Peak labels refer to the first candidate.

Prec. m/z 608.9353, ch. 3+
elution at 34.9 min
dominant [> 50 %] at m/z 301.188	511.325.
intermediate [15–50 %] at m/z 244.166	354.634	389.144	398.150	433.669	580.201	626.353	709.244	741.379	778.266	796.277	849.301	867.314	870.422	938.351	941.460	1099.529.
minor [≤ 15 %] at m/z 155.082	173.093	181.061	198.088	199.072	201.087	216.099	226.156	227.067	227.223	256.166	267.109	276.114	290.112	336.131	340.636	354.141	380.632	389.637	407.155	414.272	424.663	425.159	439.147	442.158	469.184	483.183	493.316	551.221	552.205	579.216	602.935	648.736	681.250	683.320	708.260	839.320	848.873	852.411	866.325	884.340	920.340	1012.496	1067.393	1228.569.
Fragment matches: [(511.325, "y5"), (301.188, "y3"), (741.379, "y7"), (870.422, "y8"), (867.314, "b8-NH3"), (941.460, "y9"), (796.277, "b7-NH3"), (398.150, "b7-H2O^2"), (244.166, "y2"), (709.244, "b6-NH3"), (626.353, "y6"), (938.351, "b9-NH3"), (354.634, "b6-H2O^2"), (1099.529, "y11"), (580.201, "b5-NH3"), (433.669, "b8-H2O^2"), (852.411, "y8-H2O"), (227.067, "b2-NH3"), (1012.496, "y10"), (290.112, "b5-H2O^2"), (442.158, "b4-H2O"), (414.272, "y4"), (579.216, "b5-H2O"), (201.087, "int AE"), (155.082, "int GP"), (173.093, "int AE-CO"), (267.109, "int EH"), (256.166, "y5^2"), (354.141, "int SEH"), (648.736, "b12-H2O^2"), (683.320, "y13^2"), (866.325, "b8-H2O"), (1228.569, "y12"), (226.156, "y2-H2O"), (469.184, "b9-H2O^2"), (1067.393, "b10-NH3"), (336.131, "int SEH-H2O"), (483.183, "int SEHE"), (848.873, "y16^2"), (602.935, "p-H2O^3"), (216.099, "a2"), (407.155, "b7^2"), (884.340, "b8"), (708.260, "b6-H2O")]
Candidates: {"QDSEHESAAEDDPLGPK": "firm, 98%"}
Formula: C74H113N21O33; Calculated mass: 1823.7810 Da; Mass error: +1.7 ppm; Share of listed intensity explained: 81%; Cleavages seen: 13 of 16; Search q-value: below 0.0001; Source protein: Zgc:55673 protein (lsm14b, A8E580); Location: 292-308; Taxon: Danio rerio; Neutral mass: 1823.784 Da; Residues whose order the peaks leave open: D2-E4, P16-K17

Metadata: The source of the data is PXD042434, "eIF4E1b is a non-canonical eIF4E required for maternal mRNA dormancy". Derived from Danio rerio. Protease used: trypsin. Spectra were acquired by HCD fragmentation.